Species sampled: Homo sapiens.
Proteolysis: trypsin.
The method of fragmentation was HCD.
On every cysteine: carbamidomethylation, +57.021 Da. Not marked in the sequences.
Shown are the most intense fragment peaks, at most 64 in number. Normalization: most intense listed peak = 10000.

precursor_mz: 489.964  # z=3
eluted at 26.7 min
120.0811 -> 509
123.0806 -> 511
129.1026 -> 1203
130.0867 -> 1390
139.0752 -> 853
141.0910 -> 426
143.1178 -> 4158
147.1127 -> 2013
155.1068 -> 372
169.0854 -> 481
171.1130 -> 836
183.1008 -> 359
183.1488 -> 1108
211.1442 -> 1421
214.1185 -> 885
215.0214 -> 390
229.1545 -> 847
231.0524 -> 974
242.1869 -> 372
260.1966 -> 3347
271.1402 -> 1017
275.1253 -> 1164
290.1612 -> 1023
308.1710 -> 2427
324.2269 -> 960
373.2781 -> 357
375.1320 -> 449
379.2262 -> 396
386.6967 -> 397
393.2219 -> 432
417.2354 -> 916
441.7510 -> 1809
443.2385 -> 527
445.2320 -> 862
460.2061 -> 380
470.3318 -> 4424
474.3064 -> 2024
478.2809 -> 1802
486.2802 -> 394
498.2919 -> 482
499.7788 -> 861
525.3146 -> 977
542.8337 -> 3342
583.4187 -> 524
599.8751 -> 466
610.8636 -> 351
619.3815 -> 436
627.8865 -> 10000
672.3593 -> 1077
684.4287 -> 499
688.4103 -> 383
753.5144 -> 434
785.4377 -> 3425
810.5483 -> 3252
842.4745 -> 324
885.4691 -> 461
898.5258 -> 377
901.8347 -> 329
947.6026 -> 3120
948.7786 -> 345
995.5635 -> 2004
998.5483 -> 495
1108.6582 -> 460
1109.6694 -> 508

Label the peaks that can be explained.
147.1127,y1 +K
260.1966,y2 +L
373.2781,y3 +I
470.3318,y4 +P
583.4187,y5 +L
753.5144,y7 +GL
810.5483,y8 +G
947.6026,y9 +H
474.3064,y9^2
542.8337,y10^2 +H
627.8865,y12^2 +GI
684.4287,y13^2 +I
214.1185,b2 +[Carbamyl]-GI
271.1402,b3 +G
386.6967,b8^2
885.4691,b9 +L
443.2385,b9^2
998.5483,b10 +L
499.7788,b10^2
129.1026,y1-H2O
130.0867,y1-NH3
242.1869,y2-H2O
143.1178,IG-CO internal
171.1130,IG internal
183.1488,LP-CO internal
211.1442,LP internal
275.1253,HH internal
308.1710,GIH internal
324.2269,LLP internal
445.2320,GIHH internal

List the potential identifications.
* [Carbamyl]-GIGIHHGGLLPILK (very strong)

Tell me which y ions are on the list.
y1, y2, y3, y4, y5, y7, y8, y9, y10, y12 and y13.

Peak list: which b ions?
b2, b3, b8, b9 and b10.

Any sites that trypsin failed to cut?
Count: 0.